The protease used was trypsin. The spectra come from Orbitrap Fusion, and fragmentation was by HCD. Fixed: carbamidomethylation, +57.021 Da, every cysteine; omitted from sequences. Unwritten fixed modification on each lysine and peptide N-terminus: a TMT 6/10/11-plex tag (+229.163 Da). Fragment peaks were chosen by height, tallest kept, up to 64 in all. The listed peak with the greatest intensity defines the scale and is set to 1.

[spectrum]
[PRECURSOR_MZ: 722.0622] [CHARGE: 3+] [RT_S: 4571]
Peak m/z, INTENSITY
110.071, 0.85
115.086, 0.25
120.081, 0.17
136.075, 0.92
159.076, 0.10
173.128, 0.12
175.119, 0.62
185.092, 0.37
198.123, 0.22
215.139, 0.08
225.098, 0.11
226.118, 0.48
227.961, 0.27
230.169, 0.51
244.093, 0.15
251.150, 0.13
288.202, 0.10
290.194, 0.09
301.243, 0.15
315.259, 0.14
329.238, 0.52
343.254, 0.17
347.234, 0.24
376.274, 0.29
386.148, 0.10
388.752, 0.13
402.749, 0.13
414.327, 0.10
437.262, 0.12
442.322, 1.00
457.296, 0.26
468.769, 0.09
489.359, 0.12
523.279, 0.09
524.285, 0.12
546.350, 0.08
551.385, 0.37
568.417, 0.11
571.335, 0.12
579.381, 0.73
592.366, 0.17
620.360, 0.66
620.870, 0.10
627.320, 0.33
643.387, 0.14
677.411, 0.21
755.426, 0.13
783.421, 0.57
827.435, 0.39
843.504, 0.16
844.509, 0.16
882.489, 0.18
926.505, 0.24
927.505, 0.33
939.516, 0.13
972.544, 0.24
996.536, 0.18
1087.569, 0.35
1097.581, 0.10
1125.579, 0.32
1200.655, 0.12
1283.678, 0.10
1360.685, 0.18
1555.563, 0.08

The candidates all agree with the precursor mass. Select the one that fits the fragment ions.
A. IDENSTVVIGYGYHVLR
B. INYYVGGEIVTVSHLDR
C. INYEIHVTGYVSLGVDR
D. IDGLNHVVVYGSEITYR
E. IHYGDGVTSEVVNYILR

Answer: B (INYYVGGEIVTVSHLDR).

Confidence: 0.90
Peak labels:
y(1) +R 175.119
y(5) 627.320
y(7) +TV 827.435
y(8) +V 926.505
b(1) +I 343.254
b(2) +N 457.296
b(3) +Y 620.360
b(4) +Y 783.421
b(5) +V 882.489
b(6) +G 939.516
b(7) +G 996.536
b(8) +E 1125.579
a(1) 315.259
a(3) 592.366
a(4) 755.426
a(8) 1097.581
internal GGE 244.093
imm(H) 110.071
imm(Y) 136.075
tag ion 230.169